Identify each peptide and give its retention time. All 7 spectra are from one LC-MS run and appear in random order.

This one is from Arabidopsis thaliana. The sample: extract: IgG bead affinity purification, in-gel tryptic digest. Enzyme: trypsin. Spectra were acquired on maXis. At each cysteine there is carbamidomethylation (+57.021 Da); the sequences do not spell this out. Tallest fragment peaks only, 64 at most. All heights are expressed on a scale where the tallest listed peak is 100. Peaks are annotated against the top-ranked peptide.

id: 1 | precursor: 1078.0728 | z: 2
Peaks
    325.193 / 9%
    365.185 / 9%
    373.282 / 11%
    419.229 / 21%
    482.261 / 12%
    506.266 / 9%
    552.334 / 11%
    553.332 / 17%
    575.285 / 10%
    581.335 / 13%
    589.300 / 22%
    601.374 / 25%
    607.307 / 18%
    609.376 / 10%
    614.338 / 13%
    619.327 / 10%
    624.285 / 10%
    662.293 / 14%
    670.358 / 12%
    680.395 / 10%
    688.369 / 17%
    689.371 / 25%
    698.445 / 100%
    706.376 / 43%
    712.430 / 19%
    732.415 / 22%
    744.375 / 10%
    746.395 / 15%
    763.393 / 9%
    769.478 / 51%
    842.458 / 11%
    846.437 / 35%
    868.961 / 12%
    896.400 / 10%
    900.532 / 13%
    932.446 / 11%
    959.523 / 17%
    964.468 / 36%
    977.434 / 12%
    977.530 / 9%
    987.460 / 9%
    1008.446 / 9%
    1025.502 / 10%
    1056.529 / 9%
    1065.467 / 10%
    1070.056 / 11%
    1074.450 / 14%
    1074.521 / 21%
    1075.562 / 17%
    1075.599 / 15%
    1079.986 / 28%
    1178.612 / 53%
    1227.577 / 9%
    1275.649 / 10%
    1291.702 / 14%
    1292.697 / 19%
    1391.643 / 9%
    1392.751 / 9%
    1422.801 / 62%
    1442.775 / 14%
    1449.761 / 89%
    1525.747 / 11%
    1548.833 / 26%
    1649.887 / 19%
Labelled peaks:
373.282	y3
698.445	y6
769.478	y7
900.532	y8
1178.612	y10
1291.702	y11
1392.751	y12
1449.761	y13
1548.833	y14
1649.887	y15
868.961	y16^2
419.229	b4
506.266	b5
607.307	b6
706.376	b7
763.393	b8
977.530	b10
589.300	b6-H2O
688.369	b7-H2O
846.437	b9-H2O
959.523	b10-H2O
1292.697	y11+i
Candidate sequences:
1. ALAYSTVGTLDYMAPEVLLK, secure, 99%
Looks chimeric with: VFAAVLMPGSSSPVVPVIEVR/2 at m/z 1077.60, with b6 601.374, b7 732.415, y14 1422.801, b15 1442.775
RT (min): 66.7

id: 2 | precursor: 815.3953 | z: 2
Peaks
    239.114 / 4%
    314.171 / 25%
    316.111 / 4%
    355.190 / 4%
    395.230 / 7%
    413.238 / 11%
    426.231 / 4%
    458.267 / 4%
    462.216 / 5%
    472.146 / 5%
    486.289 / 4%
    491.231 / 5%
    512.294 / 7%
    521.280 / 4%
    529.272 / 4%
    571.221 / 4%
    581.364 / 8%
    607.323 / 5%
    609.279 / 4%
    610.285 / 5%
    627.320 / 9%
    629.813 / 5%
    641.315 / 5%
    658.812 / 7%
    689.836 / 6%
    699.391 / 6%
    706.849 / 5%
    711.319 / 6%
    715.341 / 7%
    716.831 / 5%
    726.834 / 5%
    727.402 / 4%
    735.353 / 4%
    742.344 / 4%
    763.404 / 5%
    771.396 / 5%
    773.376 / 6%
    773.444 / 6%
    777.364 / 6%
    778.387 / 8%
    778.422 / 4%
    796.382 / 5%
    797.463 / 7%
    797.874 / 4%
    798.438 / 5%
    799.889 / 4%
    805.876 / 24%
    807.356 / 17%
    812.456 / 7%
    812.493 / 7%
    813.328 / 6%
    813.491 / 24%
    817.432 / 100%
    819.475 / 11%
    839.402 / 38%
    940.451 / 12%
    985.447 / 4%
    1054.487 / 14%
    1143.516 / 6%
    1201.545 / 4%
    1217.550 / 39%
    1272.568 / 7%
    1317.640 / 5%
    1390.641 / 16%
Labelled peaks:
512.294	y4
627.320	y5
742.344	y6
839.402	y7
940.451	y8
1054.487	y9
1217.550	y10
609.279	y10^2
658.812	y11^2
314.171	b3
413.238	b4
610.285	y5-NH3
462.216	y8-NH3^2
706.849	y12-NH3^2
395.230	b4-H2O
773.376	b7-H2O
Candidate sequences:
1. EALVYNTPDDHVTR, secure, 99%
RT (min): 29.9

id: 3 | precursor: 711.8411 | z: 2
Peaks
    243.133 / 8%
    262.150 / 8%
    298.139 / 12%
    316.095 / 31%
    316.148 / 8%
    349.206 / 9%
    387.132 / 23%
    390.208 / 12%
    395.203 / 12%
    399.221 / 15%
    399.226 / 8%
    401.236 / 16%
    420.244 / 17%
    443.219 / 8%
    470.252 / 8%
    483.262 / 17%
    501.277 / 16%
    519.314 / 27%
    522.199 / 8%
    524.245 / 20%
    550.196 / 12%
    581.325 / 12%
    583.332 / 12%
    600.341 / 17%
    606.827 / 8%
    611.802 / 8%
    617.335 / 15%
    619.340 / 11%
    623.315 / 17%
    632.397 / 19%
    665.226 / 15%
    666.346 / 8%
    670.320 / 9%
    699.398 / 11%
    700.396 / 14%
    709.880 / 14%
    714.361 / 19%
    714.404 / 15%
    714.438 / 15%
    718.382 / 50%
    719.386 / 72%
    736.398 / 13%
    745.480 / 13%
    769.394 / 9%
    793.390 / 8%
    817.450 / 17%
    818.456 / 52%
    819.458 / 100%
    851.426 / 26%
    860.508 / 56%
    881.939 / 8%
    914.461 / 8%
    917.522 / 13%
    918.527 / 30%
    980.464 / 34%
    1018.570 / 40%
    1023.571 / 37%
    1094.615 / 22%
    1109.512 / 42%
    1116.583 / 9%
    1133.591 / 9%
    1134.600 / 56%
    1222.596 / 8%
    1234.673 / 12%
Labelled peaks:
395.203	y3
524.245	y4
623.315	y5
736.398	y6
851.426	y7
980.464	y8
1109.512	y9
1222.596	y10
611.802	y10^2
443.219	b4
718.382	y6-H2O
399.226	int. LVEG
Candidate sequences:
1. EAIEEDLVEGYR, secure, 99%
RT (min): 45.8

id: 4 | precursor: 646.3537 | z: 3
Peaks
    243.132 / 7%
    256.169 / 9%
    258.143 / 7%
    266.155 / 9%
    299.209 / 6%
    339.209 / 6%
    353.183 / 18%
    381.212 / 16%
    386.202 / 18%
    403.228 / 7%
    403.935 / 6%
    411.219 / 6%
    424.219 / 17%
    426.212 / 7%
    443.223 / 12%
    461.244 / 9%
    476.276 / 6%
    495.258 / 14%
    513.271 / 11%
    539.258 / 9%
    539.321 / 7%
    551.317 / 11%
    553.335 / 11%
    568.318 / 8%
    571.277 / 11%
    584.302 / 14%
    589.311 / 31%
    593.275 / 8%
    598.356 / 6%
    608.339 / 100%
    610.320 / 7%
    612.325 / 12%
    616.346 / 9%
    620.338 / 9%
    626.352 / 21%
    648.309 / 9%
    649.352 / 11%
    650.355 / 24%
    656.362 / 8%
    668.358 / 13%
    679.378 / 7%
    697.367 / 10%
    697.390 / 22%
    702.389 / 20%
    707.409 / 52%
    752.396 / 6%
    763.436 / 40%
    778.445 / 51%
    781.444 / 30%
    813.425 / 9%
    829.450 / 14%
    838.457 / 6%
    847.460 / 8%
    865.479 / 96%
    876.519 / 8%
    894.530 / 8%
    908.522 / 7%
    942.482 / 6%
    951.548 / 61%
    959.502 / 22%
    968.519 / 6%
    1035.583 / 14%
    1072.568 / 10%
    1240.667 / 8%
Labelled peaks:
403.228	y3
589.311	y4
702.389	y5
959.502	y7
1072.568	y8
1240.667	y10
656.362	y11^2
513.271	b5
626.352	b6
697.390	b7
865.479	b9
258.143	y2-NH3
386.202	y3-NH3
813.425	y6-NH3
942.482	y7-NH3
612.325	y10-NH3^2
353.183	b3-H2O
424.219	b4-H2O
495.258	b5-H2O
608.339	b6-H2O
679.378	b7-H2O
847.460	b9-H2O
598.356	a6
Candidate sequences:
1. EQLAAIAPALEQLWQQK, secure, 99%
RT (min): 68.6

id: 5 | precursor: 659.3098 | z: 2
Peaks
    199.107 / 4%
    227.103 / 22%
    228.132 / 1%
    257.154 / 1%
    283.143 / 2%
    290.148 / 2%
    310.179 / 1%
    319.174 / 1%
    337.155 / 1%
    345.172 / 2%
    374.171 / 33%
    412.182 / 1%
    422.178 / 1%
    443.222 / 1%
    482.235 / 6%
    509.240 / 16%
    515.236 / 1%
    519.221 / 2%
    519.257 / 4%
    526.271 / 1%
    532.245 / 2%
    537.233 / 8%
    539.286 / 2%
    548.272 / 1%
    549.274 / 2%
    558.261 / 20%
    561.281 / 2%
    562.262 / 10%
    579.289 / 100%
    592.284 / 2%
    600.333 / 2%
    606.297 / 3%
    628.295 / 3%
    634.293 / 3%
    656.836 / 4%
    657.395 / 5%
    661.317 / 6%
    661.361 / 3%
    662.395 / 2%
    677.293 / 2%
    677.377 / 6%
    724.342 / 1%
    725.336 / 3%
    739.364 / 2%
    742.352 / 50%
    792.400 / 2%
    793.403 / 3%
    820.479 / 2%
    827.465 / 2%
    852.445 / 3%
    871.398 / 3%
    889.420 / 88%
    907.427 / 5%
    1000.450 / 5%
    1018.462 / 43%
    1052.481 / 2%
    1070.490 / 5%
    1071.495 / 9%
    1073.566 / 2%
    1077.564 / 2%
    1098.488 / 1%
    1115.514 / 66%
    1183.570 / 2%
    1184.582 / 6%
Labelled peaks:
319.174	y3
482.235	y4
579.289	y5
290.148	y5^2
742.352	y6
889.420	y7
1018.462	y8
1115.514	y9
558.261	y9^2
561.281	y5-H2O
562.262	y5-NH3
724.342	y6-H2O
1000.450	y8-H2O
1098.488	y9-NH3
199.107	int. TP
227.103	int. PE
374.171	int. PEF
537.233	int. PEFY
Candidate sequences:
1. TTPEFYPYGSR, secure, 99%
RT (min): 36.9

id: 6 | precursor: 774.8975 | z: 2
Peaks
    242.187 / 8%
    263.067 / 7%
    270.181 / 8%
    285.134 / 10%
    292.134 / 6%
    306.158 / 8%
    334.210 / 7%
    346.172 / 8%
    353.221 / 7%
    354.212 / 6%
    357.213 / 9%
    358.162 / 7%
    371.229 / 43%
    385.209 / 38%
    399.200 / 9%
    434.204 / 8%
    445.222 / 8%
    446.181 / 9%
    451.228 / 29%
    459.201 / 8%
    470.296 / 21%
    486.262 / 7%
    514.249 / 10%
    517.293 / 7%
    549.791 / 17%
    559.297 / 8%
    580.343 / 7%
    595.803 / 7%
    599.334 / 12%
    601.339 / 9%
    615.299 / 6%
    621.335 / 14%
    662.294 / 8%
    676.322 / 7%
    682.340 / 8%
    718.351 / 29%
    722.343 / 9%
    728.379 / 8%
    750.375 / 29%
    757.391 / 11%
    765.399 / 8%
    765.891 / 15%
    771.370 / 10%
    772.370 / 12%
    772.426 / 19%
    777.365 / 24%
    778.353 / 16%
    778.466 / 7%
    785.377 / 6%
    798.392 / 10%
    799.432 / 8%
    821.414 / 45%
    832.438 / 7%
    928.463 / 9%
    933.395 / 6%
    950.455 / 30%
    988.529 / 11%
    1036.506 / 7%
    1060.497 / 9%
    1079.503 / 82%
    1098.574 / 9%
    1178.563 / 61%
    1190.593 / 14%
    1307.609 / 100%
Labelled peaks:
451.228	y3
621.335	y5
750.375	y6
821.414	y7
950.455	y8
1079.503	y9
1178.563	y10
1307.609	y11
718.351	y12^2
242.187	b2
371.229	b3
470.296	b4
599.334	b5
728.379	b6
928.463	b8
1098.574	b10
549.791	b10^2
434.204	y3-NH3
353.221	b3-H2O
765.891	precursor-H2O^2
357.213	int. KEV
358.162	int. EVE
Candidate sequences:
1. LKEVEEAEAVFER, secure, 99%
RT (min): 42.2

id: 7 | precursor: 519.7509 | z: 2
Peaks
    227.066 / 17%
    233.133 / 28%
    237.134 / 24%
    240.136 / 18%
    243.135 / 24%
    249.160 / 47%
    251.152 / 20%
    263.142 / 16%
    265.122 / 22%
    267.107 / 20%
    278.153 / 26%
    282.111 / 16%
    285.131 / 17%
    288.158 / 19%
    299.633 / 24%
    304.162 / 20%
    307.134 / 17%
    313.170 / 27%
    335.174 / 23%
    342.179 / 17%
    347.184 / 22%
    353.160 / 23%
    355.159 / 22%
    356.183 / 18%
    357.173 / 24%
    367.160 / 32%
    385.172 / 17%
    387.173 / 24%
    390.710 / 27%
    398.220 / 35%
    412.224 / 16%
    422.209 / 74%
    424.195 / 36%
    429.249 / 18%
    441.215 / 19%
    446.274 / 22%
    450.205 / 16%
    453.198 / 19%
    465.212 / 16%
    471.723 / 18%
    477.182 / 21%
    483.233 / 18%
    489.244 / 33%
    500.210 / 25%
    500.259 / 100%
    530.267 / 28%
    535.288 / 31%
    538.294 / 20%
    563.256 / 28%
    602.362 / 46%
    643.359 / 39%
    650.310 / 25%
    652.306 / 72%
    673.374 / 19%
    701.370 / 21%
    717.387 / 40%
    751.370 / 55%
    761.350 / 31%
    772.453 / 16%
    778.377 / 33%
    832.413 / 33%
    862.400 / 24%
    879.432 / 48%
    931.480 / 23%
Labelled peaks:
278.153	y2
335.174	y3
422.209	y4
535.288	y5
650.310	y6
778.377	y7
761.350	b7
233.133	a2
Candidate sequences:
1. M(+15.99)LQDISGMK, secure, 99%
RT (min): 28.4